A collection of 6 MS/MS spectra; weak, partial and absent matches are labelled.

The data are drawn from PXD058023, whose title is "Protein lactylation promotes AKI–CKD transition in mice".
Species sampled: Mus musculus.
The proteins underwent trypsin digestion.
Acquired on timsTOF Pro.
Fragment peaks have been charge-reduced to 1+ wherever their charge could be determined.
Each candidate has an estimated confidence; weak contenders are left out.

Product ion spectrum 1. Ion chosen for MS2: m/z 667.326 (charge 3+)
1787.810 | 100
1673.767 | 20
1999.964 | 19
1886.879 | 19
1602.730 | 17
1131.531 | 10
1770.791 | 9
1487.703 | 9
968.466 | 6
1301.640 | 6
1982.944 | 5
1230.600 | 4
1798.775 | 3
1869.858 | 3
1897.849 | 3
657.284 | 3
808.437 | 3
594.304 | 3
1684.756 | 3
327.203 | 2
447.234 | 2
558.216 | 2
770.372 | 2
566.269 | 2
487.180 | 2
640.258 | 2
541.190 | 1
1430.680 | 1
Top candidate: LVNADGEAVYC[Carbamidomethyl]K[hydroxyisobutyryl]FHYK, high, 90%
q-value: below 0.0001
Protein: Catalase (Cat, P24270)
Residues: 222-237
Explained peaks: 1787.810 = y14; 1673.767 = y13; 1999.964 = p; 1886.879 = y15; 1602.730 = y12; 1131.531 = y7; 1770.791 = y14-NH3; 1487.703 = y11; 968.466 = y6; 1301.640 = y9; 1230.600 = y8; 1869.858 = y15-NH3; 808.437 = y5; 594.304 = y4; 327.203 = b3; 447.234 = y3; 770.372 = b8; 566.269 = y7^2+; 1430.680 = y10

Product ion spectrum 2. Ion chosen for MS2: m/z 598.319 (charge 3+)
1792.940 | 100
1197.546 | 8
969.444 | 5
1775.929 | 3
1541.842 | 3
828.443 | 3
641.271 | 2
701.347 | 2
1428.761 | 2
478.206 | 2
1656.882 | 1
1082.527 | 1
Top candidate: HNLLASK[hydroxyisobutyryl]EIHQFNR, very low, 35%
Explained peaks: 1792.940 = p; 1541.842 = y12; 828.443 = y13^2+; 701.347 = y5; 1428.761 = y11

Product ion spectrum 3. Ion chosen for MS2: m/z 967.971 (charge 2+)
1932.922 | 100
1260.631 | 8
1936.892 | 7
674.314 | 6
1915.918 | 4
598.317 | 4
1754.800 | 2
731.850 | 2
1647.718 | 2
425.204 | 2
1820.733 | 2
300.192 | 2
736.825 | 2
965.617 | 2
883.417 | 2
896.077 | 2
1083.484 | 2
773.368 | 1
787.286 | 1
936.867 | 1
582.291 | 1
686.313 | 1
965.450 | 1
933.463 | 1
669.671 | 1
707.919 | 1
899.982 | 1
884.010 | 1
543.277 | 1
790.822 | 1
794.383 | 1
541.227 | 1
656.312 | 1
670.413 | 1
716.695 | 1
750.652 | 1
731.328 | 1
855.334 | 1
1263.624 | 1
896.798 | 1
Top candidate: VK[Lactyl]QDMPPPGGYGPIDYK as its M+1 isotope, low, 40%
Explained peaks: 1260.631 = y12; 674.314 = b5; 425.204 = y3; 300.192 = b2; 582.291 = y11^2+; 543.277 = b4; 656.312 = b5-H2O

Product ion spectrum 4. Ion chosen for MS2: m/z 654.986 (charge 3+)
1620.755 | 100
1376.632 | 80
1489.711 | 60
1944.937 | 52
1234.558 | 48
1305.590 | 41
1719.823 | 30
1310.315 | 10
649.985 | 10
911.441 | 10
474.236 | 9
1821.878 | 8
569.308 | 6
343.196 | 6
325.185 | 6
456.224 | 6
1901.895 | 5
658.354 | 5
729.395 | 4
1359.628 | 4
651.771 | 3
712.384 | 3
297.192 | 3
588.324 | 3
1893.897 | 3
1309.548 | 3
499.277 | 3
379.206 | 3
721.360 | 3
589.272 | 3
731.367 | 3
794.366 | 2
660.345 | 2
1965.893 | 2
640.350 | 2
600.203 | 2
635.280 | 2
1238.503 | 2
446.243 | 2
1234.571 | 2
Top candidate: AATVMLAAGW[Dioxidation]THSSPAGFR, high, 85%
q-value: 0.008
Protein: Acyl-coenzyme A diphosphatase NUDT19 (Nudt19, P11930)
Residues: 10-28
Explained peaks: 1620.755 = y15; 1376.632 = y13; 1489.711 = y14; 1234.558 = y11; 1305.590 = y12; 1719.823 = y16; 474.236 = b5; 569.308 = b6-H2O; 343.196 = b4; 325.185 = b4-H2O; 456.224 = b5-H2O; 658.354 = b7; 729.395 = b8; 379.206 = y3; 721.360 = y7; 589.272 = y10^2+; 640.350 = b7-H2O; 446.243 = a5

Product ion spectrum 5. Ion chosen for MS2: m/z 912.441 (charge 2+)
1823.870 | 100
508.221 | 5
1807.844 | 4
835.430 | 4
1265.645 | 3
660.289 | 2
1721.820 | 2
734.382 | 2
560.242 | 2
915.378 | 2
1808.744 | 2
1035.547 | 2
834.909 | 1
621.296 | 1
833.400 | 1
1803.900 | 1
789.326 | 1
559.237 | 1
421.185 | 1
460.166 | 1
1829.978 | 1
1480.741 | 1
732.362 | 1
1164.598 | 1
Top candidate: SAGEDVTEK[Lactyl]TLLSNC[Carbamidomethyl]K, high, 90%
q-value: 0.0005
Protein: Leucine-rich PPR motif-containing protein, mitochondrial (Lrpprc, Q6PB66)
Residues: 1028-1043
Explained peaks: 1823.870 = p; 508.221 = y4; 835.430 = y7; 1265.645 = y10; 660.289 = b7; 734.382 = y6; 1035.547 = y8; 621.296 = y5; 833.400 = y14^2+; 789.326 = b8; 559.237 = b6; 421.185 = y3; 460.166 = b5; 1164.598 = y9

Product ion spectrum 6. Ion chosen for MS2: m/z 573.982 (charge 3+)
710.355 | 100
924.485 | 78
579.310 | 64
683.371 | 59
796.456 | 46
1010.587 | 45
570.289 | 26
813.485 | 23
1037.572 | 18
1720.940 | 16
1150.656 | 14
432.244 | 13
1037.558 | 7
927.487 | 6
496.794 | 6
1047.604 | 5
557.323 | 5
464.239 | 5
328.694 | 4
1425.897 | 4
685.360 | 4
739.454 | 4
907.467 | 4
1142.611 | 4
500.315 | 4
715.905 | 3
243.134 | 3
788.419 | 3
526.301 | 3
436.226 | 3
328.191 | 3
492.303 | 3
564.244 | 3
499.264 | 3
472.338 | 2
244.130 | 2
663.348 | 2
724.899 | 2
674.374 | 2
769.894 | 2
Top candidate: SGKPAELLK[hydroxyisobutyryl]MFGIDK, low, 40%
Explained peaks: 710.355 = y6; 924.485 = y7; 579.310 = y5; 683.371 = b7; 796.456 = b8; 1010.587 = b9; 570.289 = b6; 1037.572 = y8; 1150.656 = y9; 432.244 = y4; 496.794 = b9-H2O^2+; 907.467 = y7-NH3; 243.134 = internal EL; 244.130 = y2-H2O